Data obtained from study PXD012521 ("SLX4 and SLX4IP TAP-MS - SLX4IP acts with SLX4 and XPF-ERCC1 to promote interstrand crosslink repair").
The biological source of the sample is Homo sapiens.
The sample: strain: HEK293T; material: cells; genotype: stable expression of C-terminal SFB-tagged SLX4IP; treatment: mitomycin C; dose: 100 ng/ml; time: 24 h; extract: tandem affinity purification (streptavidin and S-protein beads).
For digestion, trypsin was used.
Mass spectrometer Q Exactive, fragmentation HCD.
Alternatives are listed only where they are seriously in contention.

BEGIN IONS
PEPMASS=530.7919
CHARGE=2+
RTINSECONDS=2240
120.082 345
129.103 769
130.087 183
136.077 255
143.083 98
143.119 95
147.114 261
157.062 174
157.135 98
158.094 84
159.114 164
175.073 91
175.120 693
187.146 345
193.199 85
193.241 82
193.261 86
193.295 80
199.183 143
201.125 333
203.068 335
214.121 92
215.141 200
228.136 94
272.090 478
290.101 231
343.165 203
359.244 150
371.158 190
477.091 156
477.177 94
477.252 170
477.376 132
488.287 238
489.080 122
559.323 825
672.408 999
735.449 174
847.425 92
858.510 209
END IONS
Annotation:
158.094 y1-17
175.073 a2
175.120 y1
203.068 b2
272.090 b3-18
290.101 b3
359.244 y3
371.158 b4-18
488.287 y4
559.323 y5
672.408 y6
858.510 y8
Best candidate: SDSVIAEIAR
Match probability: 99%
PTMs: none
Molecular formula: C44H77N13O17
Calculated monoisotopic mass: 1059.5560 Da
Intensity explained: 47%
Protein: Protein SLX4IP (SLX4IP, Q5VYV7)
Protein positions: 194-203
Organism: Homo sapiens
Cleavage: one end was not made by the enzyme
Residues whose order the peaks leave open: S1-D2, I8-A9